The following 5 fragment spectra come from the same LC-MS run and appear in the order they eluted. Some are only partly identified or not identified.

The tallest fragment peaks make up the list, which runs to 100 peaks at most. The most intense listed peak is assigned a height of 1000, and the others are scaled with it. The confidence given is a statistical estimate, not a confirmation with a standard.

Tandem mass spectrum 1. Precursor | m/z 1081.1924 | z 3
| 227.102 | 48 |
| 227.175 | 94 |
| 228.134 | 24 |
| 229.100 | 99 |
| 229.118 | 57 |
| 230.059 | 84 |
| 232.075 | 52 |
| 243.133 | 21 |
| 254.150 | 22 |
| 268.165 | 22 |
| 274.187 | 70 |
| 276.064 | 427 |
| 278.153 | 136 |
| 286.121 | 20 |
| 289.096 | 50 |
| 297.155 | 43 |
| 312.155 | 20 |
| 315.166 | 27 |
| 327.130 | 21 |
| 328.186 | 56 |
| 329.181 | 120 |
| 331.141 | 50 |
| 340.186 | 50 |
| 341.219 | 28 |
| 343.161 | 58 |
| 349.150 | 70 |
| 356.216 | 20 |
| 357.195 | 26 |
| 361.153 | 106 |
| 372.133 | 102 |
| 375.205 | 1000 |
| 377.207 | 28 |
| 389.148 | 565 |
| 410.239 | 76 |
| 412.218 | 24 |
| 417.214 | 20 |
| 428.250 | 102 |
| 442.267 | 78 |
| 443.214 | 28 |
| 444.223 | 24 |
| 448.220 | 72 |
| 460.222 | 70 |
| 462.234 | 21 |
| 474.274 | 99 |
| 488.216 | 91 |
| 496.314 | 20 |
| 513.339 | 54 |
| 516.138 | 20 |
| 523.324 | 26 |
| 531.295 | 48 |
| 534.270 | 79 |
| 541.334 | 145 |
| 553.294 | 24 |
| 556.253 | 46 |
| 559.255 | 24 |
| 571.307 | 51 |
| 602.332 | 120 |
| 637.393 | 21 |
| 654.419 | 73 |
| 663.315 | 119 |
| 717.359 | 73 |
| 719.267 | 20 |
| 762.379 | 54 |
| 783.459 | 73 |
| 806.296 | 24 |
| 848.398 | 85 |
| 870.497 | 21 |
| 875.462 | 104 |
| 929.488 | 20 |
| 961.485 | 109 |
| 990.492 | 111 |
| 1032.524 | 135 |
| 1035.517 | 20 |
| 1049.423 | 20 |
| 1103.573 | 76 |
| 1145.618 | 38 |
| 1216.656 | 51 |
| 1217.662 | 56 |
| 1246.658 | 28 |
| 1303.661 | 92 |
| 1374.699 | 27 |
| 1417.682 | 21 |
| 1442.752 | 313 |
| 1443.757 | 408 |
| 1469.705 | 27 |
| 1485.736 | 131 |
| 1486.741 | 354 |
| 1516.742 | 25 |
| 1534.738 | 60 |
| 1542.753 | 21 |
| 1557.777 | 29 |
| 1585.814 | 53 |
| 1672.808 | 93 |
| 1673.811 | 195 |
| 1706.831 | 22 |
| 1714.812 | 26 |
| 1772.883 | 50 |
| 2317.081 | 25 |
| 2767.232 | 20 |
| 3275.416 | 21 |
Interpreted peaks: y2 +MK at 278.15; y3 +P at 375.21; y4 +V at 474.27; y5 +G at 531.30; y6 +A at 602.33; y7 +D at 717.36; y8 +M at 848.40; y9 +L at 961.49; y10 +A at 1032.52; y12 +TL at 1246.66; y14 +AG at 1374.70; y15 +C[Carbamidomethyl] at 1534.74; b4 at 428.25; b5 +I at 541.33; b6 +L at 654.42; b7 +E at 783.46; b8 +S at 870.50; y3-H2O at 357.20; y15-H2O at 1516.74; b4-H2O at 410.24; b5-H2O at 523.32; b6-NH3 at 637.39; a5 at 513.34; internal AGV at 228.13; internal GVP at 254.15; internal C[Carbamidomethyl]AG at 289.10; internal VSQ-H2O at 297.16; internal VSQ at 315.17; internal SQI at 329.18; internal VC[Carbamidomethyl]A at 331.14; internal DAGV at 343.16; internal ILE at 356.22; internal TVC[Carbamidomethyl] at 361.15; internal SQIL at 442.27
Ranked matches:
- LVSQILESN[Deamidated]GSSSMATVC[Carbamidomethyl]AGTLALMDAGVPMK selected as M+2 (85%)

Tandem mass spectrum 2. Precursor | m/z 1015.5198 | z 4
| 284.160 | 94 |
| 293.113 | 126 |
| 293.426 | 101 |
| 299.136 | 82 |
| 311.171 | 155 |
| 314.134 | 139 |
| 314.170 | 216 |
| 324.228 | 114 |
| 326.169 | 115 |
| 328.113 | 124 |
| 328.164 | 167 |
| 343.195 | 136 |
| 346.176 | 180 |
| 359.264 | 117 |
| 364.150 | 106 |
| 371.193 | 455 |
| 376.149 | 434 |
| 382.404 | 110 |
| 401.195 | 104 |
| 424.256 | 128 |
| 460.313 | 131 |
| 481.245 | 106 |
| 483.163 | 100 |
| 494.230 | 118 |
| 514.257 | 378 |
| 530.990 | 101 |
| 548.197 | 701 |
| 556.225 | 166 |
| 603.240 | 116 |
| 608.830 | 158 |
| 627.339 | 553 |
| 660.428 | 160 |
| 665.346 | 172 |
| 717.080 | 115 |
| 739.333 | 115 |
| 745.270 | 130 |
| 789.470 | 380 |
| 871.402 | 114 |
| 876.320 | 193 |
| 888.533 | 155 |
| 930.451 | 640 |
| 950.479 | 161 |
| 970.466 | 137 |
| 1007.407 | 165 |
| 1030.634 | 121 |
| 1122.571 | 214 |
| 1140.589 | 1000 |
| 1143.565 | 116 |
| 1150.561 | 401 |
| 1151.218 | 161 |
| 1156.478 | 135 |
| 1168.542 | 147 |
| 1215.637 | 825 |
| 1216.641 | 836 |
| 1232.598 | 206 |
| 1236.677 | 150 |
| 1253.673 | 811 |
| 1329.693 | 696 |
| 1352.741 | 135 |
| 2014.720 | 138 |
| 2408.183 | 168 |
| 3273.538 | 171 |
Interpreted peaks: y3 +VLK at 359.26; y4 +T at 460.31; y6 +SL at 660.43; y7 +E at 789.47; y8 +V at 888.53; y11 +PDD at 1215.64; y12 +N at 1329.69; y12 2+ at 665.35; y21 2+ at 1168.54; b7 at 627.34; b10 +STD at 930.45; b12 +PL at 1140.59; b13 +I at 1253.67; b14 +V at 1352.74; b4-H2O at 311.17; b5-H2O at 424.26; b12-H2O at 1122.57; internal TDP at 314.13; internal VVD at 314.17; internal PLI at 324.23; internal DPL at 326.17; internal PDD at 328.11; internal VVDG at 371.19; internal PYD at 376.15; internal PYDGD at 548.20; internal PDDVE at 556.23; y11 13C at 1216.64
Ranked matches:
- GIGTINASTDPLIVVDGVPYDGDMNTINPDDVESLTVLK selected as M+1 (90%)
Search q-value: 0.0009

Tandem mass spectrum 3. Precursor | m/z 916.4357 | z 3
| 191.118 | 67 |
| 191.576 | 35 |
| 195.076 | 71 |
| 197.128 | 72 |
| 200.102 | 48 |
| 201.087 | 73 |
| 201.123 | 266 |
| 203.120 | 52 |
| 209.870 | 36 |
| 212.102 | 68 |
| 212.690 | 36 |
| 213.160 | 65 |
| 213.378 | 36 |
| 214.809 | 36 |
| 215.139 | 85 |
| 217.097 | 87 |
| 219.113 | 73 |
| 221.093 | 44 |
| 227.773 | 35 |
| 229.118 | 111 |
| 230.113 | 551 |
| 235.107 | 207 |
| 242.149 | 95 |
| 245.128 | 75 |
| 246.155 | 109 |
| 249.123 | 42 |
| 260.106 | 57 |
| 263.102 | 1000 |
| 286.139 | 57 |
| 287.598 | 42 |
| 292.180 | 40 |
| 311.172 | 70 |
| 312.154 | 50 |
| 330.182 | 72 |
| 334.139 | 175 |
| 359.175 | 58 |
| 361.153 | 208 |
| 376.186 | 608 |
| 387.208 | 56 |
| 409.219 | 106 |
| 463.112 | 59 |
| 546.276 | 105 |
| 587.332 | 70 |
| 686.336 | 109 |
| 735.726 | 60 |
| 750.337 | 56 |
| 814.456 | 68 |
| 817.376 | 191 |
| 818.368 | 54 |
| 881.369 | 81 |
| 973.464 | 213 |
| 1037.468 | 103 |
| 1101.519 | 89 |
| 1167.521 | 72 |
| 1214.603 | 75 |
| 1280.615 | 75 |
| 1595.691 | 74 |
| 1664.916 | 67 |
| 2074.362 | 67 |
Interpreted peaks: y2 +AR at 246.16; y3 +Y at 409.22; y4 +H at 546.28; y6 +GM[Oxidation] at 750.34; y7 +M at 881.37; y9 +GV at 1037.47; b2 +FD at 263.10; b3 +L at 376.19; y6-CH4SO at 686.34; y7-CH4SO at 817.38; y9-CH4SO at 973.46; y10-CH4SO at 1101.52; y11-CH4SO at 1214.60; b7-NH3 at 818.37; a2 at 235.11; internal FA-CO at 191.12; internal AE at 201.09; internal VT at 201.12; internal TQ-H2O at 212.10; internal LV at 213.16; internal FA at 219.11; internal DL at 229.12; internal TQ at 230.11; internal LQ at 242.15; internal QM at 260.11; internal VGE at 286.14; internal GEF at 334.14; internal QMV at 359.18; internal TQM at 361.15
Ranked matches:
- FDLVTQMVGEFAELQGVMGM[Oxidation]HYAR selected as M+2 (80%)

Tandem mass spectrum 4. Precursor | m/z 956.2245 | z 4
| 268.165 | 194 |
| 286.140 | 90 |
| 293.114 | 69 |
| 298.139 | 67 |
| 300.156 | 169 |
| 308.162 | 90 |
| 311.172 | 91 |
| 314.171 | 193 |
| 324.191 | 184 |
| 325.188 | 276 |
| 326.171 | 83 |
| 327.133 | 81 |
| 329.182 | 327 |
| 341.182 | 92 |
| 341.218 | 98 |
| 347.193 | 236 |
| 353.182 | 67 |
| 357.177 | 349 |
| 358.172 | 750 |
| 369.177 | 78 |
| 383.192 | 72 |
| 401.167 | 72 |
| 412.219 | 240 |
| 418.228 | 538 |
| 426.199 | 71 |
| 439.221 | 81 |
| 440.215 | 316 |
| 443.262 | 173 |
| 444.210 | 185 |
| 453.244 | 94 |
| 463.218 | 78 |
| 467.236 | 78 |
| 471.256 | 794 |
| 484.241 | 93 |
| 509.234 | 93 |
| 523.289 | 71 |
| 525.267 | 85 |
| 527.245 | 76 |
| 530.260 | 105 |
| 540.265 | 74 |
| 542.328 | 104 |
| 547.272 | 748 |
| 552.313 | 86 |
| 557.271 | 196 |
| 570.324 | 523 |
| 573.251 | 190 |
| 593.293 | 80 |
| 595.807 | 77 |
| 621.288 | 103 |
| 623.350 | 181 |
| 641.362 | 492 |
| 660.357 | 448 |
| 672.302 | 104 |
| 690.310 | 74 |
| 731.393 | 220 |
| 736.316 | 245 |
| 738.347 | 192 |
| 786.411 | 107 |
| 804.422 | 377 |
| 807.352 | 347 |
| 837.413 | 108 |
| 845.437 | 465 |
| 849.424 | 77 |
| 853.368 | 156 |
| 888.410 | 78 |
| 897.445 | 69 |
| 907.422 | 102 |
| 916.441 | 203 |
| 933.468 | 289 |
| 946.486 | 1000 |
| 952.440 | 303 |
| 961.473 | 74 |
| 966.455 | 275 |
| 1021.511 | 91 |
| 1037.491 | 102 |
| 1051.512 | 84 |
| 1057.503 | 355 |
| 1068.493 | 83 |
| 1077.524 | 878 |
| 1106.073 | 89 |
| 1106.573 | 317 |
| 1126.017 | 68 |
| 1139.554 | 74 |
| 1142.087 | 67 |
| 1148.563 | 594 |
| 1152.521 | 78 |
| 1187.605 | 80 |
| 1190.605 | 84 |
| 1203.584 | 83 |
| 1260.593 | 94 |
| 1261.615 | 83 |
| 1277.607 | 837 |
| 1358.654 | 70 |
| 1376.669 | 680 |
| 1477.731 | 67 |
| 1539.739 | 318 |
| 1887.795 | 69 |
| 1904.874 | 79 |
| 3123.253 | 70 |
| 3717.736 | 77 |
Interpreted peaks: y3 +EAK at 347.19; y4 +A at 418.23; y5 +E at 547.27; y6 +I at 660.36; y7 +A at 731.39; y8 +N at 845.44; y9 +T at 946.49; y11 +AM at 1148.56; y12 +E at 1277.61; y14 +YV at 1539.74; y18 2+ at 952.44; b3 +TQQ at 358.17; b4 +I at 471.26; b5 +V at 570.32; b6 +A at 641.36; b7 +Y at 804.42; b8 +E at 933.47; b10 +SG at 1077.52; b11 +L at 1190.61; b13 +AD at 1376.67; y3-H2O at 329.18; y10-H2O 2+ at 530.26; b4-H2O at 453.24; b5-H2O at 552.31; b6-H2O at 623.35; b7-H2O at 786.41; b8-NH3 at 916.44; b13-H2O at 1358.65; a4 at 443.26; a5 at 542.33; internal ADV at 286.14; internal YE at 293.11; internal LAD at 300.16; internal DVV at 314.17; internal YY at 327.13; internal P[Oxidation]LGG at 341.18; internal QIV at 341.22; internal GLAD at 357.18; internal EAEA at 401.17; internal YYV at 426.20; internal VAYE at 463.22
Ranked matches:
- TQQIVAYESGLADVVDP[Oxidation]LGGSYYVEAMTNAIEAEAK selected as M+3 (99%)

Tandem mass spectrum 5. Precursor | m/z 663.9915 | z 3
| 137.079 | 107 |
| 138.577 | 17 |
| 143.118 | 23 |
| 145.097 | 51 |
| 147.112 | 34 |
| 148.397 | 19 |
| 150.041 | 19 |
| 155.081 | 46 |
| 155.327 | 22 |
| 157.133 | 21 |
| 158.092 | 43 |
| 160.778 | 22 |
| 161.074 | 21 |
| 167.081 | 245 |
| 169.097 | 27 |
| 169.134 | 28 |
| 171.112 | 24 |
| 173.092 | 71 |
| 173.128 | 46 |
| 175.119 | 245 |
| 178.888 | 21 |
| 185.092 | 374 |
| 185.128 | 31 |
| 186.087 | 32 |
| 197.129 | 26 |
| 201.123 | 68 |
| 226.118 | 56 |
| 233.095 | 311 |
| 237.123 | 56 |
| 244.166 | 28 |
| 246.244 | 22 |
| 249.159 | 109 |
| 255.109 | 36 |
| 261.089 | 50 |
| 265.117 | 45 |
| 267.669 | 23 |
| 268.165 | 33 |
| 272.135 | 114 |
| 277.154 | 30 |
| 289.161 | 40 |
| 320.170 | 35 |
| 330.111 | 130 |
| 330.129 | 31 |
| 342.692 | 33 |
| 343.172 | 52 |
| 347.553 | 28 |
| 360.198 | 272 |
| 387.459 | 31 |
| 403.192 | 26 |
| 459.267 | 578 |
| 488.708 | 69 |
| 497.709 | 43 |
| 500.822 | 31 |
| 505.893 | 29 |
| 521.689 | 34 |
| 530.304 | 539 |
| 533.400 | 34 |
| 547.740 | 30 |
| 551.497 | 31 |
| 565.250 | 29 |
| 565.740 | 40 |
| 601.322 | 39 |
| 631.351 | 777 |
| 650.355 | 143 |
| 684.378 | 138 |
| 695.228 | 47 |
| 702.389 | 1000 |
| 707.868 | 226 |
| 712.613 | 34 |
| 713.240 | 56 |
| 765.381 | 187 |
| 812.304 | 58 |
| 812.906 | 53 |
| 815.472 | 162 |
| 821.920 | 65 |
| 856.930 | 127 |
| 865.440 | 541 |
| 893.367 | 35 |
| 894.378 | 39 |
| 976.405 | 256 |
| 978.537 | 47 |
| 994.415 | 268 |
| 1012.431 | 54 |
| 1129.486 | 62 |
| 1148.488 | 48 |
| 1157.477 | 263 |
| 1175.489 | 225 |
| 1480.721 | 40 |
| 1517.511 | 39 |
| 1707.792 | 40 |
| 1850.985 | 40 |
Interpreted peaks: y1 +R at 175.12; y2 +N at 289.16; y3 +A at 360.20; y4 +V at 459.27; y5 +A at 530.30; y6 +T at 631.35; y7 +A at 702.39; y8 +I at 815.47; y9 +Y at 978.54; y13 2+ at 707.87; y14 2+ +D at 765.38; y15 2+ +L at 821.92; y16 2+ +S at 865.44; b2 +EM at 261.09; b6 at 713.24; b7 +V at 812.30; b9 +VT at 1012.43; b10 +Y at 1175.49; y1-NH3 at 158.09; y2-NH3 at 272.14; y3-NH3 at 343.17; y7-H2O at 684.38; y7-H2O 2+ at 342.69; y16-NH3 2+ at 856.93; b3-H2O at 330.11; b6-H2O at 695.23; b8-H2O at 893.37; b9-H2O at 994.42; b10-H2O at 1157.48; a2 at 233.10; internal AV-CO at 143.12; internal AT-CO at 145.10; internal AT-H2O at 155.08; internal IA-CO at 157.13; internal AV at 171.11; internal AT at 173.09; internal SL-CO at 173.13; internal IA at 185.13; internal AN at 186.09; internal SL at 201.12; internal TY-CO at 237.12; internal YI-CO at 249.16; internal TY at 265.12; internal YI at 277.15; b8-H2O 13C at 894.38
Ranked matches:
- EMSLDDVVTYIATAVANR, carrying a sodium ion in place of a proton (+21.982 Da) at an undetermined site (90%)

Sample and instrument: The peptides come from proteins digested with trypsin. Fragmentation: HCD; instrument: Q Exactive.